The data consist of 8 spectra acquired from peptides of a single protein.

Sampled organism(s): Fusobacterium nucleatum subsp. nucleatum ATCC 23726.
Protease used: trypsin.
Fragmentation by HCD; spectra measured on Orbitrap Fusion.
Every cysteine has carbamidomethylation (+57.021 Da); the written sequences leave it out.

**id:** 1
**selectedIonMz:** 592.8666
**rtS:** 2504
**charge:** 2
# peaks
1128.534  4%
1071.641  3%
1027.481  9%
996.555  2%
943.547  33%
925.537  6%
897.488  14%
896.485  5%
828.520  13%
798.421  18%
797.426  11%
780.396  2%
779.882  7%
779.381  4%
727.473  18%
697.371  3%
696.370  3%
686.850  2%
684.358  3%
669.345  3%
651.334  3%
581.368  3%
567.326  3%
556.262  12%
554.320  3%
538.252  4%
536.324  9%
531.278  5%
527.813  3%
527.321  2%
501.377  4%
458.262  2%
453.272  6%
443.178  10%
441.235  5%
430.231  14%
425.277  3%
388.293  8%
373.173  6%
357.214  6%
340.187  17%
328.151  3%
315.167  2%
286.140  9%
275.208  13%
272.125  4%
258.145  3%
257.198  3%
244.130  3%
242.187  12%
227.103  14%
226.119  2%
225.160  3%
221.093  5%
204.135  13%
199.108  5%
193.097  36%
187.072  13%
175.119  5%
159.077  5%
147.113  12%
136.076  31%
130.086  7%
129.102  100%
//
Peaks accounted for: 129.102 [y1-H2O], 130.086 [y1-NH3], 147.113 [y1], 225.160 [b2-NH3], 242.187 [b2], 257.198 [y2-H2O], 275.208 [y2], 328.151 [int. TPE], 340.187 [b3-NH3], 357.214 [b3], 388.293 [y3], 441.235 [b4-NH3], 443.178 [int. DTPE], 453.272 [int. PEII], 458.262 [b4], 501.377 [y4], 527.321 [y9-H2O^2], 527.813 [y9-NH3^2], 536.324 [y9^2], 581.368 [int. PEIIK], 684.358 [b6], 727.473 [y6], 828.520 [y7], 925.537 [y8-H2O], 943.547 [y8], 1071.641 [y9]
Sequence: LKDTPEIIKK (0.99)
Probably mixed in: DAVVTETYKR (2+, m/z 591.31): 175.119 [y1], 187.072 [b2], 286.140 [b3], 567.326 [y4], 696.370 [y5], 896.485 [y7]

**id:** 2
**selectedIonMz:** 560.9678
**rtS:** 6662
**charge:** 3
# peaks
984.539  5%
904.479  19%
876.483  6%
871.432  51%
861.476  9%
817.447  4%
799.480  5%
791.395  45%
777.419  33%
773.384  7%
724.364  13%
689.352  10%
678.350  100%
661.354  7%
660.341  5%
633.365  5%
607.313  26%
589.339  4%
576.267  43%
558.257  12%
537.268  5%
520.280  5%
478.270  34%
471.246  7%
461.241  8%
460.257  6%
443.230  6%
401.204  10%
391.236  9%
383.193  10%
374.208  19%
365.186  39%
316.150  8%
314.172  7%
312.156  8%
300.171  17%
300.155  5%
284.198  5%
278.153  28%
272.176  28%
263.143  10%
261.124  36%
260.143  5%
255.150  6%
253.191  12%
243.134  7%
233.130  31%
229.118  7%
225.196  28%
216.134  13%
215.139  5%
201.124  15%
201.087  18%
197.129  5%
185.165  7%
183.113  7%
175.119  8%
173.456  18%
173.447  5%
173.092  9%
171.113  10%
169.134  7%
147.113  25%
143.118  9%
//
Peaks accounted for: 143.118 [int. VA-CO], 147.113 [y1], 171.113 [int. VA], 173.092 [int. AE-CO], 183.113 [int. LS-H2O], 201.087 [int. AE], 201.124 [int. LS], 215.139 [int. EL-CO], 216.134 [b2], 229.118 [int. DL], 243.134 [int. EL], 260.143 [y2-H2O], 261.124 [y2-NH3], 278.153 [y2], 284.198 [int. LVA], 300.155 [int. VAE], 314.172 [int. AEL], 316.150 [int. LSD], 365.186 [y3], 374.208 [int. PYL], 401.204 [int. AELS], 460.257 [y4-H2O], 461.241 [y4-NH3], 478.270 [y4], 576.267 [int. PYLSD], 589.339 [b5], 607.313 [y5], 660.341 [y6-H2O], 678.350 [y6], 689.352 [int. PYLSDL], 773.384 [b7-H2O], 777.419 [y7], 791.395 [b7], 876.483 [a8], 904.479 [b8]
Sequence: SKPYLSDLVAELSMK (0.99)

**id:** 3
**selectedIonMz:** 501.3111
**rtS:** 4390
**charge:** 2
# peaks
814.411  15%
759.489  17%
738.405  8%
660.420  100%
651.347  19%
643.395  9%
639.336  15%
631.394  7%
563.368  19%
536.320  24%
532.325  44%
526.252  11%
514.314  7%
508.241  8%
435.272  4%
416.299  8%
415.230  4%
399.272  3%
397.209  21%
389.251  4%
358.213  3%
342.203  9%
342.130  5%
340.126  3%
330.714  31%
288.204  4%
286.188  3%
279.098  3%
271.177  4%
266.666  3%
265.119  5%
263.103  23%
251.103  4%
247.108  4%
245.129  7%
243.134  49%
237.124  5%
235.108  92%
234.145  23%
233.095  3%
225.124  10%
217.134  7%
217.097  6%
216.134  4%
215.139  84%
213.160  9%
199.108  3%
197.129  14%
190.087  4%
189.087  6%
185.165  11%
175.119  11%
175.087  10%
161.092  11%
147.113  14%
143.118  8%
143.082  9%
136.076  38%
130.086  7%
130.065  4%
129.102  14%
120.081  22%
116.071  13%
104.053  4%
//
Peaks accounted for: 120.081 [imm. F], 129.102 [y1-H2O], 130.086 [y1-NH3], 147.113 [y1], 185.165 [int. IV-CO], 197.129 [int. VP], 213.160 [int. IV], 215.139 [a2], 217.134 [int. PF-CO], 225.124 [b2-H2O], 243.134 [b2], 245.129 [int. PF], 286.188 [y2-NH3], 330.714 [y5^2], 342.203 [b3], 358.213 [int. PFL], 399.272 [y3-NH3], 416.299 [y3], 514.314 [int. PFLR], 563.368 [y4], 643.395 [y5-NH3], 660.420 [y5], 759.489 [y6]
Sequence: EIVPFLRK (0.99)
Probably mixed in: STYDFTLR (2+, m/z 501.75): 175.119 [y1], 189.087 [b2], 288.204 [y2], 389.251 [y3], 536.320 [y4], 651.347 [y5], 814.411 [y6]

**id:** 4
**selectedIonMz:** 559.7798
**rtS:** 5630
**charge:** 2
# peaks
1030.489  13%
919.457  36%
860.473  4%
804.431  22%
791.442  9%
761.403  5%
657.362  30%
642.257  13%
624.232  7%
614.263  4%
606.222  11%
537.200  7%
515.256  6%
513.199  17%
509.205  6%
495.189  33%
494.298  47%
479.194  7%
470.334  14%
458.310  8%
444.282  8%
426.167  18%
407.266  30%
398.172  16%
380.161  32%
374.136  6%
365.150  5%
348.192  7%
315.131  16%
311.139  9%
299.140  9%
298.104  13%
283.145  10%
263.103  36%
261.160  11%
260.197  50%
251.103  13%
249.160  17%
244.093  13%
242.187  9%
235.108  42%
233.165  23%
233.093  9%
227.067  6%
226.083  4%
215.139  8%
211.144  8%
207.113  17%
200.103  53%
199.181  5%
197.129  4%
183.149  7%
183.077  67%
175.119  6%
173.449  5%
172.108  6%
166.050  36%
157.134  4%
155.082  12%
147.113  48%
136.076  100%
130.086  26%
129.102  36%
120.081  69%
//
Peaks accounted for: 120.081 [imm. F], 129.102 [y1-H2O], 130.086 [y1-NH3], 136.076 [imm. Y], 147.113 [y1], 172.108 [a2], 183.077 [b2-NH3], 200.103 [b2], 207.113 [int. SF-CO], 233.093 [int. YS-H2O], 233.165 [int. FL-CO], 235.108 [int. SF], 242.187 [y2-H2O], 244.093 [int. QD], 251.103 [int. YS], 260.197 [y2], 261.160 [int. FL], 263.103 [int. DF], 283.145 [int. FY-CO], 298.104 [b3-NH3], 311.139 [int. FY], 315.131 [b3], 348.192 [int. SFL], 380.161 [int. FYS-H2O], 398.172 [int. FYS], 407.266 [y3], 426.167 [int. DFY], 494.298 [y4], 513.199 [int. DFYS], 515.256 [y8-H2O^2], 657.362 [y5], 804.431 [y6], 919.457 [y7], 1030.489 [y8-NH3]
Sequence: AQDFYSFLK (0.99)

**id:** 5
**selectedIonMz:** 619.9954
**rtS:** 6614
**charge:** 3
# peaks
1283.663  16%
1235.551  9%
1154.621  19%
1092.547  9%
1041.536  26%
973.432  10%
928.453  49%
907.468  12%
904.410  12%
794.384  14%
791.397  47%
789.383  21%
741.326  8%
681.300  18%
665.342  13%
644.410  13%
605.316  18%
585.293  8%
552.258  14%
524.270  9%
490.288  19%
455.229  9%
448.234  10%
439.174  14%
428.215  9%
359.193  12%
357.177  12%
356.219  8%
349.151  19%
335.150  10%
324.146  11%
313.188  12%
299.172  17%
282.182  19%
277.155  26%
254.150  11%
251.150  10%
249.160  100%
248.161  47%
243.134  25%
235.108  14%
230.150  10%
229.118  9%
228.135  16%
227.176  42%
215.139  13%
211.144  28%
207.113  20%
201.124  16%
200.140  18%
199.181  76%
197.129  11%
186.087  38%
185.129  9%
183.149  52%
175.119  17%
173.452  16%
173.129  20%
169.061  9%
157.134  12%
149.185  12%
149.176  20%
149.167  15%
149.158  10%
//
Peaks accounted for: 230.150 [y2-H2O], 248.161 [y2], 249.160 [a2], 277.155 [b2], 299.172 [int. ANL], 349.151 [int. YAN], 356.219 [int. LEL], 357.177 [int. NLE], 359.193 [y3-H2O], 428.215 [int. ANLE], 439.174 [int. HWD], 490.288 [y4], 552.258 [int. LHWD], 605.316 [y5], 791.397 [y6], 928.453 [y7], 1041.536 [y8], 1154.621 [y9], 1283.663 [y10]
Sequence: IYANLELLHWDLETK (0.99)

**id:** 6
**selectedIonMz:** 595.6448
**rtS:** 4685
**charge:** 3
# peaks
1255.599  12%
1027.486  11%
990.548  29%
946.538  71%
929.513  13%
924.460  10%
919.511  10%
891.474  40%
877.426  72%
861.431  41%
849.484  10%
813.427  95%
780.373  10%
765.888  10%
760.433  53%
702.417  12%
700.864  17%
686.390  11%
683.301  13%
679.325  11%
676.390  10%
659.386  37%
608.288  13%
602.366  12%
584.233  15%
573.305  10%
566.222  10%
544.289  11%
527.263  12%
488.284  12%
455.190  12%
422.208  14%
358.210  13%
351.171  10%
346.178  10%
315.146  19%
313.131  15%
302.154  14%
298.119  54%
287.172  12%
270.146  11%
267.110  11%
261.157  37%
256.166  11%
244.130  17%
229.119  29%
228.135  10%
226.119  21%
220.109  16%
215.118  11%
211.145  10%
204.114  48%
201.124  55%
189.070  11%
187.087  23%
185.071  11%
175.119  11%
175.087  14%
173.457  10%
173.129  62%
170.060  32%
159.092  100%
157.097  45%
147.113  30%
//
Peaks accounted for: 147.113 [y1], 157.097 [b2], 244.130 [y2-NH3], 256.166 [b3], 261.157 [y2], 488.284 [y4], 700.864 [y12^2], 702.417 [y6], 849.484 [y7], 929.513 [y8-NH3], 946.538 [y8]
Sequence: GVVETSEHPFTLNLNK (0.99)
Probably mixed in: WQPTAWAGM[+15.9949]K (2+, m/z 596.29): 315.146 [b2], 351.171 [y3], 422.208 [y4], 608.288 [y5], 679.325 [y6], 780.373 [y7], 877.426 [y8]

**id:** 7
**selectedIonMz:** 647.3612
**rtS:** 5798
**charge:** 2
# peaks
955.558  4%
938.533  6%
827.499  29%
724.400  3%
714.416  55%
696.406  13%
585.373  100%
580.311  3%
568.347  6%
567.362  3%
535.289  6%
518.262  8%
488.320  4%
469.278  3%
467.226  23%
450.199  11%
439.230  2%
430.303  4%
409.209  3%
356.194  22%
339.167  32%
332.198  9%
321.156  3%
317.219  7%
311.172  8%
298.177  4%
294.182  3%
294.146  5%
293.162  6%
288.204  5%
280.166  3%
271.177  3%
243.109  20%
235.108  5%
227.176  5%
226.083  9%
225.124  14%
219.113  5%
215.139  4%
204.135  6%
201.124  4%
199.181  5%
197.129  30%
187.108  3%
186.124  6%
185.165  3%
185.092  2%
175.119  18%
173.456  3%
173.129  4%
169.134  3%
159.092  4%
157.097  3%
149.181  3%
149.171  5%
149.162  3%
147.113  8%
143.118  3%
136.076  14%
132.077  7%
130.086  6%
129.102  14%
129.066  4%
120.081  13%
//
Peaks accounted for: 157.097 [int. PS-CO], 173.129 [int. SL-CO], 175.119 [y1], 185.092 [int. PS], 197.129 [a2], 199.181 [int. LI-CO], 201.124 [int. SL], 225.124 [b2], 227.176 [int. LI], 243.109 [int. NQ], 271.177 [y2-NH3], 280.166 [int. PSL-H2O], 288.204 [y2], 298.177 [int. PSL], 311.172 [a3], 321.156 [b3-H2O], 339.167 [b3], 356.194 [int. INQ], 439.230 [a4], 450.199 [b4-NH3], 467.226 [b4], 469.278 [y8-H2O^2], 488.320 [y4], 567.362 [y5-H2O], 568.347 [y5-NH3], 580.311 [b5], 585.373 [y5], 696.406 [y6-H2O], 714.416 [y6], 827.499 [y7], 938.533 [y8-NH3], 955.558 [y8]
Sequence: [-17.0265]-QINQIEPSLIR (0.99)

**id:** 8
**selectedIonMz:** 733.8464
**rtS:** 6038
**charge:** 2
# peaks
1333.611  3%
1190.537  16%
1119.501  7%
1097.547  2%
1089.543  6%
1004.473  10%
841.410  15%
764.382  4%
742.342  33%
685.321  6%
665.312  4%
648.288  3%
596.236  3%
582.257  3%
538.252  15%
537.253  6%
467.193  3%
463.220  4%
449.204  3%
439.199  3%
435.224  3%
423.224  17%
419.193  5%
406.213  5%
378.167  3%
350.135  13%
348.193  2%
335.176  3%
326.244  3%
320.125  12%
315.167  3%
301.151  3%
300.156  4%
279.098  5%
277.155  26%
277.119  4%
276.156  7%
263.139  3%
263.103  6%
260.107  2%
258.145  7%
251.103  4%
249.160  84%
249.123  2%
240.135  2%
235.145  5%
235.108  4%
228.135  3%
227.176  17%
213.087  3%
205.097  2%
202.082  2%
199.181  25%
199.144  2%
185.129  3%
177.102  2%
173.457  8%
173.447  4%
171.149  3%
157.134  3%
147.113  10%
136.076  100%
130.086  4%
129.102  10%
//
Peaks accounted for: 129.102 [y1-H2O], 130.086 [y1-NH3], 136.076 [imm. Y], 147.113 [y1], 157.134 [int. LA-CO], 177.102 [int. GF-CO], 185.129 [int. LA], 205.097 [int. GF], 235.108 [int. FD-CO], 235.145 [int. YV-CO], 249.123 [int. FE-CO], 249.160 [a2], 251.103 [int. DY-CO], 258.145 [y2-H2O], 263.103 [int. FD], 263.139 [int. YV], 276.156 [y2], 277.119 [int. FE], 277.155 [b2], 279.098 [int. DY], 300.156 [int. LAD], 320.125 [int. GFD], 348.193 [b3], 350.135 [int. ADY], 378.167 [int. DYV], 419.193 [int. VGFD], 423.224 [y3], 435.224 [a4], 449.204 [int. ADYV], 463.220 [b4], 467.193 [int. GFDF], 538.252 [y4], 685.321 [y5], 742.342 [y6], 841.410 [y7], 1004.473 [y8], 1119.501 [y9], 1190.537 [y10]
Sequence: YLADYVGFDFEK (0.99)
Probably mixed in: LIVVNSLKDEPDIVQMAGMK (3+, m/z 734.06): 227.176 [b2], 326.244 [b3], 335.176 [y3], 406.213 [y4], 537.253 [y5], 665.312 [y6], 764.382 [y7], 1089.543 [y10], 1333.611 [y12]

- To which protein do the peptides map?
  Metal-dependent carboxypeptidase (taq, D5RE17).

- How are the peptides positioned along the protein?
  IYANLELLHWDLETK (15-29), SKPYLSDLVAELSMK (34-48), EIVPFLRK (176-183), YLADYVGFDFEK (212-223), GVVETSEHPFTLNLNK (224-239), AQDFYSFLK (316-324), QINQIEPSLIR (334-344), LKDTPEIIKK (462-471).

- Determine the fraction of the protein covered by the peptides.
  96 of 496 residues, which is 19%.